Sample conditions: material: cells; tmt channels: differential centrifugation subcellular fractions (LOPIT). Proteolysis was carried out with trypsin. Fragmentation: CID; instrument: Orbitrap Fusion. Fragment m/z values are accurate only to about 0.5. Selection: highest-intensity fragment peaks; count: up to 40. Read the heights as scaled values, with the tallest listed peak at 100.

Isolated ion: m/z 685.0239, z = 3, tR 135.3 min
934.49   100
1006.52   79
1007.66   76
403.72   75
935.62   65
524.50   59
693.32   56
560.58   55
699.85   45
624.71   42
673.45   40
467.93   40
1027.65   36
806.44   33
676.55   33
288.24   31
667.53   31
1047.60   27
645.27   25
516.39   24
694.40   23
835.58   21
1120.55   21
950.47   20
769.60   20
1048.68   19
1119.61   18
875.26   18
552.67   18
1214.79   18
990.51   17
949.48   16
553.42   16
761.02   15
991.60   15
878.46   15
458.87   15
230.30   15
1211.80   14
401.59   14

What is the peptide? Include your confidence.
[TMT6plex]-ANYDLQIGNW[Trp->Kynurenin]ELDIR
Chance of being right: 0.90

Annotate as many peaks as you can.
| m/z | ion |
|---|---|
| 288.24 | y(2)+ |
| 467.93 | b(6)++ |
| 516.39 | y(4)+ |
| 524.50 | b(7)++ |
| 552.67 | b(8)++ |
| 560.58 | y(9)++ |
| 624.71 | y(10)++ |
| 645.27 | y(5)+ |
| 693.32 | b(4)+ |
| 694.40 | b(4)+ 13C |
| 769.60 | b(11)++ |
| 806.44 | b(5)+ |
| 835.58 | y(6)+ |
| 934.49 | b(6)+ |
| 935.62 | b(6)+ 13C |
| 949.48 | y(7)+ |
| 1006.52 | y(8)+ |
| 1047.60 | b(7)+ |
| 1048.68 | b(7)+ 13C |
| 1119.61 | y(9)+ |

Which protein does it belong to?
YbjN domain-containing protein (PAPYR_1983, A0ABQ8UUJ3), residues 81 to 95.

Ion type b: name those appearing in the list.
b4, b5, b6, b7, b8 and b11.

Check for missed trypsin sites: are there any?
There are none.